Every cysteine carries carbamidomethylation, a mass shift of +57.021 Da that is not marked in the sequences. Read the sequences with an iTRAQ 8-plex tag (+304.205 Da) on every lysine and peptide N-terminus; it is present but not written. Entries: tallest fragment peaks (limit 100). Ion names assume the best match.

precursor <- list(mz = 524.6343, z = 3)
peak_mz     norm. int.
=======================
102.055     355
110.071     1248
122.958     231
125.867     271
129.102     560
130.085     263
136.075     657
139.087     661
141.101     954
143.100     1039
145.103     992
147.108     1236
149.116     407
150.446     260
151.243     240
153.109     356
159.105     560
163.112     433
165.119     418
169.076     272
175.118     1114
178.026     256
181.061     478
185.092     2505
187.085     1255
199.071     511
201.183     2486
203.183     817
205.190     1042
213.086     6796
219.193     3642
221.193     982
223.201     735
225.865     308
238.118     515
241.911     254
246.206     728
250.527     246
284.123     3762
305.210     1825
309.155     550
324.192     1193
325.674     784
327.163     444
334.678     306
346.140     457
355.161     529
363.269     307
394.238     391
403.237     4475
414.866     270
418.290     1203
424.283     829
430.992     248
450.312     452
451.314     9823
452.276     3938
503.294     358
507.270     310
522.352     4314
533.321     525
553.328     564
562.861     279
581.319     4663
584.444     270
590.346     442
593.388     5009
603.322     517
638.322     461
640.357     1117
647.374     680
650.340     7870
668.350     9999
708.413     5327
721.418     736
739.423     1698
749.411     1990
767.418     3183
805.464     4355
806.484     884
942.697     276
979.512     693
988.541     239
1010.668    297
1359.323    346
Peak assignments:
668.350: b3
451.314: y1
650.340: b3-H2O
213.086: internal PD
708.413: y4
593.388: y3
581.319: b2
403.237: y5++
805.464: y5
522.352: y2
452.276: b1
284.123: internal PDA
767.418: b4
185.092: internal PD-CO
749.411: b4-H2O
305.210: whole tag
739.423: a4
640.357: a3
424.283: a1
553.328: a2
355.161: internal PDAA
102.055: imm E
Best match: FESVPDAAK
Estimated probability: 99%
PTMs: only the fixed ones | Molecular formula: C57[13C]14H114N16[15N]2O21 | Precursor error: -0.4 ppm | Matched intensity: 68% | Neutral mass: 1570.881 Da | Residues whose order the peaks leave open: none

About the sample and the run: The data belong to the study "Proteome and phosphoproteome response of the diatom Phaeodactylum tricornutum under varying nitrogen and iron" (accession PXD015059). Sample organism: Phaeodactylum tricornutum. Sample conditions: material: cells; fraction: fraction 2. The spectra were recorded on LTQ Orbitrap Velos.